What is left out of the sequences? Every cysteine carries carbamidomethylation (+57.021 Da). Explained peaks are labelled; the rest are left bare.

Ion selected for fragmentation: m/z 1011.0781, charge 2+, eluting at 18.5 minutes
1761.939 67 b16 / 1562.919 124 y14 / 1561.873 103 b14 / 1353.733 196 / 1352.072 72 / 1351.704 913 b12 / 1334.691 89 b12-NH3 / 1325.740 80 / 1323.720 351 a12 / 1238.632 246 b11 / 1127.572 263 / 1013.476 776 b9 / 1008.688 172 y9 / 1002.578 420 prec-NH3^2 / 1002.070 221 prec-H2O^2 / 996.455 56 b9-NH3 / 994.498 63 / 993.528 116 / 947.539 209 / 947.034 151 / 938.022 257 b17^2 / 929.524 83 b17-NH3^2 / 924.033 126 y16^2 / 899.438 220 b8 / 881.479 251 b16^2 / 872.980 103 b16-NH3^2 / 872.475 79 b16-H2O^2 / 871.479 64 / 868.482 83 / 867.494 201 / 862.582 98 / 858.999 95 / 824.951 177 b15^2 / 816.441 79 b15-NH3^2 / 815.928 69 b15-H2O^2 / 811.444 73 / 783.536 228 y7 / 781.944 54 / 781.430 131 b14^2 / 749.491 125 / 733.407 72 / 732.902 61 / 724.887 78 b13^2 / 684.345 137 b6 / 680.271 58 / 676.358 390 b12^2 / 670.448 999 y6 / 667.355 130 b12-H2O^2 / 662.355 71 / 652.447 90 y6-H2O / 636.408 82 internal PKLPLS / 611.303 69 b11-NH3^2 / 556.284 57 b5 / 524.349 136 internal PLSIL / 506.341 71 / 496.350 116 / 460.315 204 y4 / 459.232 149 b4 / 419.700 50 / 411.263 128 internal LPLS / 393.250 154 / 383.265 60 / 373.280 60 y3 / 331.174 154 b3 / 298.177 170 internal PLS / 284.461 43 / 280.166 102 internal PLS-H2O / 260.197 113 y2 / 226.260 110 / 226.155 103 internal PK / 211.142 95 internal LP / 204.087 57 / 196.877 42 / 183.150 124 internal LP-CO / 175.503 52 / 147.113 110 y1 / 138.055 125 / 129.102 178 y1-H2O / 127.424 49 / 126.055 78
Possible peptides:
1) SSRQPQSQNPKLPLSILK (confidence 0.99)
Calculated monoisotopic mass: 2020.1429 Da
Intensity explained: 74%
Backbone bonds with an ion: 14 of 17
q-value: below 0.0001

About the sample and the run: Digestion enzyme: trypsin. Note that the instrument was Orbitrap Exploris 480.